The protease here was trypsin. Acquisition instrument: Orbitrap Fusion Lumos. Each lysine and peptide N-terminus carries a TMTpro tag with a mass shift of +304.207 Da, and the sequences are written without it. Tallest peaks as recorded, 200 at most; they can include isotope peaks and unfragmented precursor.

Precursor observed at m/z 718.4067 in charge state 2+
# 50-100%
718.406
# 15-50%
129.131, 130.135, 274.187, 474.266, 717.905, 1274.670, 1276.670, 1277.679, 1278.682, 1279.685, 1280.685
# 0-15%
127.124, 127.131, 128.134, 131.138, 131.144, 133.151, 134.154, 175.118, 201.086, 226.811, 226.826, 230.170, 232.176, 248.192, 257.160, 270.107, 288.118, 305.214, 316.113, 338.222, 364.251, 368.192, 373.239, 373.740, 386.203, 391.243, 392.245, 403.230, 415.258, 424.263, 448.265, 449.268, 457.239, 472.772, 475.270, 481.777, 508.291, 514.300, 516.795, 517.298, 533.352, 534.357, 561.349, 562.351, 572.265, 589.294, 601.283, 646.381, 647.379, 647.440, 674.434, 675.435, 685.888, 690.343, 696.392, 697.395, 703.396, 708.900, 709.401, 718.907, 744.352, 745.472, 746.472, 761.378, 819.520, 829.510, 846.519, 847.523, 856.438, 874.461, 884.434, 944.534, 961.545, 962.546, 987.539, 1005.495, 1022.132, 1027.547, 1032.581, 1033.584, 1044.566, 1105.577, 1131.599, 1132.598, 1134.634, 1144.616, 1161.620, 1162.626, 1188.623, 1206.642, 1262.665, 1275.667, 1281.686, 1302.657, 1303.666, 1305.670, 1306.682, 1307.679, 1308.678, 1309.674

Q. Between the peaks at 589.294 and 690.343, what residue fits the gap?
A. The residue mass of threonine (T) is 101.048, which matches the gap of 101.049.

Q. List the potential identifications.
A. SGILATDAEVR
Conf.: very strong, 99%

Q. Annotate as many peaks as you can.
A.
718.406: precursor²⁺
474.266: y4
274.187: y2
130.135: reporter
129.131: reporter
131.138: reporter
131.144: reporter
128.134: reporter
962.546: b7
127.131: reporter
133.151: reporter
127.124: reporter
675.435: b4
175.118: y1
562.351: b3
134.154: reporter
1162.626: b9
1044.566: y10
874.461: y8
746.472: b5
761.378: y7
392.245: b1
257.160: y2-NH3
709.401: precursor-H2O²⁺
1033.584: b8
534.357: a3
449.268: b2
718.907: precursor²⁺ 13C
589.294: y5
847.523: b6
690.343: y6
305.214: whole tag
403.230: y3
987.539: y9
572.265: y5-NH3
288.118: int(ATD)
1134.634: a9
316.113: int(DAE)
201.086: int(AE)
270.107: int(ATD-H2O)
475.270: y4 13C
364.251: a1
457.239: y4-NH3
647.440: a4
386.203: y3-NH3
1144.616: b9-H2O
944.534: b7-H2O
744.352: y7-NH3
819.520: a6
1027.547: y10-NH3
829.510: b6-H2O

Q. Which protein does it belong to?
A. Uncharacterized protein (Bd2456, Q6MKE2), residues 109 to 119.

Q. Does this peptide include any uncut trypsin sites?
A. None.